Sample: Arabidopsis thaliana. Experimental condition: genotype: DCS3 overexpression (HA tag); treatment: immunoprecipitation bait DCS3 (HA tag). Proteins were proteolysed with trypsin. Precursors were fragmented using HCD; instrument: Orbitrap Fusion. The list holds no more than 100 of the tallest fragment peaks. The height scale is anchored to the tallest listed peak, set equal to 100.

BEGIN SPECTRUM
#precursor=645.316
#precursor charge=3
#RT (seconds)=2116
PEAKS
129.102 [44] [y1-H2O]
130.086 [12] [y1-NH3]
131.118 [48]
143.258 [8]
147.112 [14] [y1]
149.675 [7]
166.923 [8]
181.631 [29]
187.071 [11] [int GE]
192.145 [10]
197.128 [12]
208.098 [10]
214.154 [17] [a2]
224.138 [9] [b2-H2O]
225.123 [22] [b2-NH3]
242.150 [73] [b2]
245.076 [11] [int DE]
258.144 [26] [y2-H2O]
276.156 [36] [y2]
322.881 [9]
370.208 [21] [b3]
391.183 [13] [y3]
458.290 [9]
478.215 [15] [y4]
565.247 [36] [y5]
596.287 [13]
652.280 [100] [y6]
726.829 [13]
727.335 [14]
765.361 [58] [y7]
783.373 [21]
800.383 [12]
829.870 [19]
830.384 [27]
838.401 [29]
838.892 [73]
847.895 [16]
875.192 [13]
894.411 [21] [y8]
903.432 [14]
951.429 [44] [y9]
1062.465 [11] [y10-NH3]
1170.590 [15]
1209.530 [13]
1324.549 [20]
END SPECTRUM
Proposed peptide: LQQLKDEQGELSSSDEK - 0.99
Elemental formula: C79H132N22O34 | Calculated monoisotopic mass: 1932.9276 Da | Protein match: Regulator of nonsense transcripts 1 homolog (UPF1, Q9FJR0) | Protein's organism: Arabidopsis thaliana | Measured neutral mass: 1932.926 Da | Order not fixed by the main ion series: L1-Q2, L4-Q8